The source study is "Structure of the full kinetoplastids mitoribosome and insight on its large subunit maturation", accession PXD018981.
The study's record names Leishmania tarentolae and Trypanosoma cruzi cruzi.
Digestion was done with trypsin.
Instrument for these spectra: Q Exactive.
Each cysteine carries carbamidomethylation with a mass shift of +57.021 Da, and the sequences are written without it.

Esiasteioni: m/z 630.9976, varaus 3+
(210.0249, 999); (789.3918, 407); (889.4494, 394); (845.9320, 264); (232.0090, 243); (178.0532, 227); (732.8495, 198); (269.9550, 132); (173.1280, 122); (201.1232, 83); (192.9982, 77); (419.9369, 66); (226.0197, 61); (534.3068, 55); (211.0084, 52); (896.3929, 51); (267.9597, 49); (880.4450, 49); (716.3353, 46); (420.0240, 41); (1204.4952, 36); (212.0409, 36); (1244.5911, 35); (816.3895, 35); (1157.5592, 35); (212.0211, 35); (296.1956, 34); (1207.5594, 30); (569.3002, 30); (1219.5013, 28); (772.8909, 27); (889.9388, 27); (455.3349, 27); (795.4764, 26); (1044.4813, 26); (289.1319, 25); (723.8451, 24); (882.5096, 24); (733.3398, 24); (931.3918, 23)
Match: LSILTRPVDCSDCKVK
Estimated probability: 0.90
Other possibilities: none close
Mods: only the fixed ones
Molecular formula: C79H139N23O26S2
Calculated mass: 1889.9703 Da
Precursor mass error: +0.4 ppm
Explained intensity: 41%
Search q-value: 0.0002
Measured neutral mass: 1889.971 Da
Stretches of unproven order: T5-D9, C10-D12, C13-K16
Ion assignments: y4 534.3068, y7 896.3929, y12^2 732.8495, y13^2 789.3918, y14^2 845.9320, y15^2 889.4494, b2 201.1232, y12-H2O^2 723.8451, y15-H2O^2 880.4450, b3-H2O 296.1956, a2 173.1280, int. CK 289.1319